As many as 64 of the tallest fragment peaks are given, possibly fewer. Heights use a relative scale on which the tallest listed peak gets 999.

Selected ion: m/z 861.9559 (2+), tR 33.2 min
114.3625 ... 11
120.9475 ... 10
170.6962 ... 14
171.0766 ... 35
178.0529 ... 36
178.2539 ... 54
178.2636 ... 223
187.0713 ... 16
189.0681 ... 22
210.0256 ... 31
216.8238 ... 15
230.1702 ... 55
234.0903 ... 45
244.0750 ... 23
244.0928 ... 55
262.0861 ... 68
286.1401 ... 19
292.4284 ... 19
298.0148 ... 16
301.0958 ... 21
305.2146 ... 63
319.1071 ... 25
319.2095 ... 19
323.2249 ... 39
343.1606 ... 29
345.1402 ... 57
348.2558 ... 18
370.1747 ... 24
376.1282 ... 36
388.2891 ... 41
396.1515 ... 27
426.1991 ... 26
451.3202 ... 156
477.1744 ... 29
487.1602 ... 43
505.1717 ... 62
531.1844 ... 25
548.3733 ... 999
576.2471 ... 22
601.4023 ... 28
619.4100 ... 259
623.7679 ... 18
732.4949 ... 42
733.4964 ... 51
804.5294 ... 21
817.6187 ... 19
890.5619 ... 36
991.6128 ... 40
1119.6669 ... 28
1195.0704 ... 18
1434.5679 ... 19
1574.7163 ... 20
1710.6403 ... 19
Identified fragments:
m/z 451.3202: y1+
m/z 548.3733: y2+
m/z 619.4100: y3+
m/z 732.4949: y4+
m/z 890.5619: y6+
m/z 991.6128: y7+
m/z 1119.6669: y9+
m/z 262.0861: b2+
m/z 319.1071: b3+
m/z 376.1282: b4+
m/z 505.1717: b5+
m/z 601.4023: y3-H2O+
m/z 244.0750: b2-H2O+
m/z 301.0958: b3-H2O+
m/z 487.1602: b5-H2O+
m/z 234.0903: a2+
m/z 477.1744: a5+
m/z 187.0713: GE internal
m/z 244.0928: GGE internal
m/z 286.1401: GEV internal
m/z 343.1606: GGEV internal
m/z 345.1402: TGGE internal
m/z 305.2146: intact tag
Top hit: C[Carbamidomethyl]TGGEVGATSALAPK[TMTpro]
P(correct): 99%
Calculated mass: 1721.8943 Da
Precursor mass error: +1.7 ppm
Explained intensity: 69%
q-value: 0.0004
Protein's organism: Mus musculus
Observed mass: 1721.897 Da
Residues the ladder does not order: C1-T2, G7-A8, S10-A11

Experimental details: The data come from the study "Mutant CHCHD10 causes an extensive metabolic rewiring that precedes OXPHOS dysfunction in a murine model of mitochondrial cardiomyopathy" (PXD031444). organism=Mus musculus. Conditions of this sample: material: heart. Protease: trypsin. Data were collected with HCD fragmentation on Orbitrap Fusion Lumos.